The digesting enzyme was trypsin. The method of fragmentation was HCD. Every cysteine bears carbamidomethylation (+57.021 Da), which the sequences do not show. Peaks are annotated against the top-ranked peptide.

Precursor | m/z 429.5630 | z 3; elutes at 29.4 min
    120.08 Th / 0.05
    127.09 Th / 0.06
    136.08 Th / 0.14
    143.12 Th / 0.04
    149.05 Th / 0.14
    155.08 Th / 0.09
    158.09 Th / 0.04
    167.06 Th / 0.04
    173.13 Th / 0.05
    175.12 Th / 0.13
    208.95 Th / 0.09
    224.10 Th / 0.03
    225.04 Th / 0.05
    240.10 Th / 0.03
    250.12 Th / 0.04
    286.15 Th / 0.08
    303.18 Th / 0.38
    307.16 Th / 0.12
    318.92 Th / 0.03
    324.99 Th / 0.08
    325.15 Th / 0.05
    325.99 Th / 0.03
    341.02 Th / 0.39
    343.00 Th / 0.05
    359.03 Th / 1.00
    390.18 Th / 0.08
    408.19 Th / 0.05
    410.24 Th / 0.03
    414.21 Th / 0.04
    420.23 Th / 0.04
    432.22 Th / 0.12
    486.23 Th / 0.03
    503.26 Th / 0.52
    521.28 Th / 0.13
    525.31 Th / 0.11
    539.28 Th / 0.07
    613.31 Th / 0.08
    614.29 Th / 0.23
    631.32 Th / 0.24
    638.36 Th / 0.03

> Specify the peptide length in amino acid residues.
It has 12 residues.

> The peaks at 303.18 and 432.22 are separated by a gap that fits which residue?
Observed difference: 129.04. Matching residue: glutamate (E). Residue mass: 129.04.

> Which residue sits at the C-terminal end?
Arginine, i.e. R.

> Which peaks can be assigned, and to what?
{"y1": 175.12, "y2": 303.18, "y3": 432.22, "y4": 503.26, "y5": 631.32, "b2": 155.08, "y1-NH3": 158.09, "y2-NH3": 286.15, "y3-H2O": 414.21, "y4-NH3": 486.23, "y5-H2O": 613.31, "y5-NH3": 614.29, "y5-H2O²⁺": 307.16, "b3-H2O": 224.10, "b4-H2O": 325.15, "b6-H2O": 539.28, "b7-H2O": 638.36, "a2": 127.09}

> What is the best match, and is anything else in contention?
GPSTLTVQAEQR
Assignment confidence: 0.99

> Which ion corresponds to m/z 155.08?
The ion b2 accounts for m/z 155.08: the first 2 residues (GP), charge 1+.

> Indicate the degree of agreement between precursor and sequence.
Error in ppm: +3.5 (calculated m/z 429.5615).